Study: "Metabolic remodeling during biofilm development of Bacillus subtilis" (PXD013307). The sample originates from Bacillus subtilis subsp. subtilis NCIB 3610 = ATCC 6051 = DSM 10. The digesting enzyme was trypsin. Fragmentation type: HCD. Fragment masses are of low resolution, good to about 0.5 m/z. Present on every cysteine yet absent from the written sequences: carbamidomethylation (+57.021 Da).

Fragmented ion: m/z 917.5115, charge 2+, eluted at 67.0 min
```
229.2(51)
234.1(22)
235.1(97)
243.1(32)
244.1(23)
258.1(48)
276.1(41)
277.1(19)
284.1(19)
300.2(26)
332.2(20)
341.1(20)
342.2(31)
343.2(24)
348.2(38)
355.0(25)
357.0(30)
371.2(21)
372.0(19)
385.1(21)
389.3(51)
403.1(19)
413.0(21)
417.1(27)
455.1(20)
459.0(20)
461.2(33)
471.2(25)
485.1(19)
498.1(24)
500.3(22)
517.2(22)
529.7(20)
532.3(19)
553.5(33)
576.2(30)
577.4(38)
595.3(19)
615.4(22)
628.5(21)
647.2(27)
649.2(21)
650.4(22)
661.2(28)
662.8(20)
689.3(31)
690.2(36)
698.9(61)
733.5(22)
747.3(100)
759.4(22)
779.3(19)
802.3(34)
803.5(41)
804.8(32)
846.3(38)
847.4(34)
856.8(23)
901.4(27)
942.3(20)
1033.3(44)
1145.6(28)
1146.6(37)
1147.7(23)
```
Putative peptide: IDLPHLLWSLEQIEK, 0.99
PTMs: none
Molecular formula: C86H136N20O24
Calculated mass: 1833.0036 Da
Explained intensity: 28%
Bond coverage: 10 of 14
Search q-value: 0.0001
Protein match: Quinolinate synthase (nadA, Q9KWZ1)
Position in protein: 326-340
Species: Bacillus subtilis
Observed mass: 1833.008 Da
Interpreted peaks: b2 = 229.2, y2 = 276.1, b3 = 342.2, y3-H2O = 371.2, y3 = 389.3, y4 = 517.2, b5 = 576.2, b6 = 689.3, y12(2+) = 747.3, y6 = 759.4, b7 = 802.3, y13(2+) = 803.5, y7 = 846.3, y9 = 1145.6